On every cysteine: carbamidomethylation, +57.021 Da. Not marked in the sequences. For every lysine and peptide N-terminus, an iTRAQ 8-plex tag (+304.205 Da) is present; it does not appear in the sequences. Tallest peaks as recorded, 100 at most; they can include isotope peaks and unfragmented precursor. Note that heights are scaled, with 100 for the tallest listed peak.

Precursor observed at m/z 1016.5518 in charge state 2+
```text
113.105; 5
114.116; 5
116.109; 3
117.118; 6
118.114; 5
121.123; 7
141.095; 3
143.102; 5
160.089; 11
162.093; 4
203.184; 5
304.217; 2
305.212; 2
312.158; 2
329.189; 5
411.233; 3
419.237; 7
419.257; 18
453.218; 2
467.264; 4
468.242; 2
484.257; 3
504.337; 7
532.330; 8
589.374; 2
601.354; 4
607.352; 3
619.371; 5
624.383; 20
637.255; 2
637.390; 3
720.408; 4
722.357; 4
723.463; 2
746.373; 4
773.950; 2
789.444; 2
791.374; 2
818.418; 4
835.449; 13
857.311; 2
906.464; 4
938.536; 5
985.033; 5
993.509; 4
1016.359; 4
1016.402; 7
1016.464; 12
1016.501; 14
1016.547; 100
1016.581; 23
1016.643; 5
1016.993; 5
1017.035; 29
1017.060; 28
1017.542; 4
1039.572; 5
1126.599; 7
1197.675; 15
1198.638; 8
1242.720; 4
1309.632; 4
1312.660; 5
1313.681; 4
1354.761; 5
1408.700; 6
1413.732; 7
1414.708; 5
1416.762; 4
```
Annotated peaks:
ion	m/z
precursor++	1016.547
y6	624.383
b1	419.257
y12	1197.675
b5	835.449
b2	532.330
y11	1126.599
reporter	121.123
y14	1413.732
a2	504.337
b11	1408.700
reporter	117.118
b3	619.371
y10	1039.572
reporter	114.116
reporter	113.105
reporter	118.114
y9	938.536
y13	1312.660
y3	329.189
b6	906.464
b7	993.509
b10	1309.632
b3-H2O	601.354
b4	720.408
b5-NH3	818.418
y6-NH3	607.352
reporter	116.109
y4-NH3	411.233
whole tag	305.212
y7	723.463
Putative IDs:
  NLSTDASTNTVPVVGPR - 99%
Calculated mass: 2031.0903 Da; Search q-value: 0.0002; Protein's organism: Mus musculus; Residues the ladder does not order: N9-T10, P12-V14, G15-R17

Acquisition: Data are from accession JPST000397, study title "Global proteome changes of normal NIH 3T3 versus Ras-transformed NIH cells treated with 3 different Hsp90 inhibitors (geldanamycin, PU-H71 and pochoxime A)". The sample was obtained from Mus musculus. Cell pellets after 24 h inhibitor or DMSO treatment; tryptic digestion, iTRAQ 8-plex labelling, peptide fractionation, LC-MS/MS on TripleTOF 5600, quantification with ProteinPilot. Experimental condition: material: cultured fibroblast cells; time: 24 h treatment; medium: DMEM with 10% fetal bovine serum; mixed in run: normal NIH-3T3 and Ras-transformed NIH-3T3 cells treated with vehicle (DMSO), geldanamycin, PU-H71 or pochoxime A. Enzymatic digestion was performed using trypsin. Instrument: TripleTOF 5600.